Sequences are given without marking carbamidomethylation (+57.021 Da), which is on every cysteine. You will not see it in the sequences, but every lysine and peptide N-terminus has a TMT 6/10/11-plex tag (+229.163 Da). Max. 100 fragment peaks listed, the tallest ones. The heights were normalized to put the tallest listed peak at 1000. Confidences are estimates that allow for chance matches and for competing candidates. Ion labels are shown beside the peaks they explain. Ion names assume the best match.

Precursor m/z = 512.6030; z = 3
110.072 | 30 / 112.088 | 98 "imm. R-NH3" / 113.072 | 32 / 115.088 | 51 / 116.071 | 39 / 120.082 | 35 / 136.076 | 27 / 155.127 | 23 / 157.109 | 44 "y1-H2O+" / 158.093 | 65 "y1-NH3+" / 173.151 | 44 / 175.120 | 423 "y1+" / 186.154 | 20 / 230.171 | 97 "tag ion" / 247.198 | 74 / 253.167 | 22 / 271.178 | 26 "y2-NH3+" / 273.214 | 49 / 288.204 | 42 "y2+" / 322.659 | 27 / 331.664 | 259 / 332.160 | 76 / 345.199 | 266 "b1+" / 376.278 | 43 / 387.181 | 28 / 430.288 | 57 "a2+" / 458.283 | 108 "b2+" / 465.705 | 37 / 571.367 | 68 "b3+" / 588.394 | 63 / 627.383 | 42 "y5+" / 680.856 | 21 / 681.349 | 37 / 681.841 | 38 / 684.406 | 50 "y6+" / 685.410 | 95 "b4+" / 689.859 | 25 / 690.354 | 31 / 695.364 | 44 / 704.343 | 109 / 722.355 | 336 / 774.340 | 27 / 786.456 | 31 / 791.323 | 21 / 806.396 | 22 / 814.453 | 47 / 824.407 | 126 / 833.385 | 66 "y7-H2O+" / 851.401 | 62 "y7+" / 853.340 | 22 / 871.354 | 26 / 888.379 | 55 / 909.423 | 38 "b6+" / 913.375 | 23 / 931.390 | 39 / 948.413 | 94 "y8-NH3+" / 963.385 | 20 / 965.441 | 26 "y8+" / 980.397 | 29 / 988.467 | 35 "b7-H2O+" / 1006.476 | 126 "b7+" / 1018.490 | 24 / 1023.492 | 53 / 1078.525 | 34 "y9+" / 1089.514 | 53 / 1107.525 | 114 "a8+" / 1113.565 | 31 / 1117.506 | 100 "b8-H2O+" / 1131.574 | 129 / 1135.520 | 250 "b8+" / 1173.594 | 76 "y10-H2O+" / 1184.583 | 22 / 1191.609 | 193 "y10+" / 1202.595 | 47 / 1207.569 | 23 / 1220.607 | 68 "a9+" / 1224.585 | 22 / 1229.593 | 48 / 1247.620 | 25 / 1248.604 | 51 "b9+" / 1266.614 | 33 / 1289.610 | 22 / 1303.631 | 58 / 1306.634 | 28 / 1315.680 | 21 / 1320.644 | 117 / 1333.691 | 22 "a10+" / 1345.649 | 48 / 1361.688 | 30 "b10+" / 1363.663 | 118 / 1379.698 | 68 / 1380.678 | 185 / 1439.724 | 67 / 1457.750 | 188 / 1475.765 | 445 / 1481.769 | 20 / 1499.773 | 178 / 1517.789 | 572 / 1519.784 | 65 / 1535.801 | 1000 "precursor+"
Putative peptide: DILNEGPEILR with a calcium ion in place of two protons (+37.947 Da) (unlocalised)
Probability: 90%
Other candidates: n/a

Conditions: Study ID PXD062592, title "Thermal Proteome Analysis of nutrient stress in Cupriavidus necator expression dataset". Species sampled: Cupriavidus necator H16. Recorded for this sample: strain: H16; material: cells. Digestion: trypsin. The experiment used Q Exactive as its mass spectrometer. Multiply charged fragments may be listed at their singly charged m/z, since the data were charge-deconvoluted.